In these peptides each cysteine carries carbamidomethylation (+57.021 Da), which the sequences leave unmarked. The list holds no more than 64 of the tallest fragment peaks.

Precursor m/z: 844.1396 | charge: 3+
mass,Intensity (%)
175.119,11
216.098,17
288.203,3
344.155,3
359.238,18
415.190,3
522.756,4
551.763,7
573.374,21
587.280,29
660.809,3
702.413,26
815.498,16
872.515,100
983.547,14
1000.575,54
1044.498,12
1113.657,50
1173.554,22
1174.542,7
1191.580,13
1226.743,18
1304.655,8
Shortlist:
1. NTGAALSPFNAFLILQGLETLALR, near certain
Formula: C116H188N30O33
Theoretical neutral mass: 2529.3955 Da
Precursor error: +0.6 ppm
Protein: O-acetylhomoserine (Thiol)-lyase (PP_2528, Q88JW9)
Residues: 267-290
Measured neutral mass: 2529.397 Da
Order not shown by the fragments: N1-T2, G3-A4, L6-A11, T20-L21
Annotated peaks:
175.12 → y1
216.10 → b2
288.20 → y2
344.16 → b4
359.24 → y3
415.19 → b5
573.37 → y5
702.41 → y6
815.50 → y7
872.52 → y8
983.55 → y9-NH3
1000.58 → y9
1044.50 → b11
1113.66 → y10
1173.55 → b12-H2O
1174.54 → b12-NH3
1191.58 → b12
1226.74 → y11
1304.66 → b13

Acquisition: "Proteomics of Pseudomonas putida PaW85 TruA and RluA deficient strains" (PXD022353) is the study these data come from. Species sampled: Pseudomonas putida KT2440. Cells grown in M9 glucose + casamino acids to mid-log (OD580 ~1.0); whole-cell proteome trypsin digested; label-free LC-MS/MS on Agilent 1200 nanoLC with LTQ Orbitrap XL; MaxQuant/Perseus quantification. The digestion used trypsin. Analysis was carried out on LTQ Orbitrap XL.